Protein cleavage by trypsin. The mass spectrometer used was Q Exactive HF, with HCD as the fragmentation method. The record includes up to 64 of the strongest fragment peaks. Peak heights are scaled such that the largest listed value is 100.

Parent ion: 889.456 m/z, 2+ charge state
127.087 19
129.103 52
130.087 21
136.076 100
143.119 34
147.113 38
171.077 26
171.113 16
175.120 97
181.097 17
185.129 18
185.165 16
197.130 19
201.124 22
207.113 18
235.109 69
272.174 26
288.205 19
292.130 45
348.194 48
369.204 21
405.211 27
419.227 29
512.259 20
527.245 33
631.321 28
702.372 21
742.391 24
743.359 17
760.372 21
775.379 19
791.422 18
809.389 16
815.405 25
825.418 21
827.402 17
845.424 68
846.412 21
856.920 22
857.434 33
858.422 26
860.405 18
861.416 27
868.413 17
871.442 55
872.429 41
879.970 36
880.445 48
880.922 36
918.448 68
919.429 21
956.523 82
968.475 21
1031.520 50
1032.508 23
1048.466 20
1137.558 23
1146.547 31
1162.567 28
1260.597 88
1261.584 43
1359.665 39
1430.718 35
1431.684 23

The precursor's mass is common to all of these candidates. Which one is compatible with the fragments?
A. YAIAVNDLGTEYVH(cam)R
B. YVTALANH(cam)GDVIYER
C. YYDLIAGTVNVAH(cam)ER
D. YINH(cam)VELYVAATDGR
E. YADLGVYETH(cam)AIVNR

Answer: A

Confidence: fairly confident
What each peak is:
immonium Y	136.076
internal AV-CO	143.119
internal AV	171.113
y1+	175.120
internal AI	185.129
a2+	207.113
b2+	235.109
b3+	348.194
y2+	369.204
b4+	419.227
y4+	631.321
y5-NH3+	743.359
y5+	760.372
y6+	861.416
precursor-H2O++	880.445
precursor-NH3++	880.922
y7+	918.448
y8+	1031.520
y9+	1146.547
y10+	1260.597
y11+	1359.665
y12+	1430.718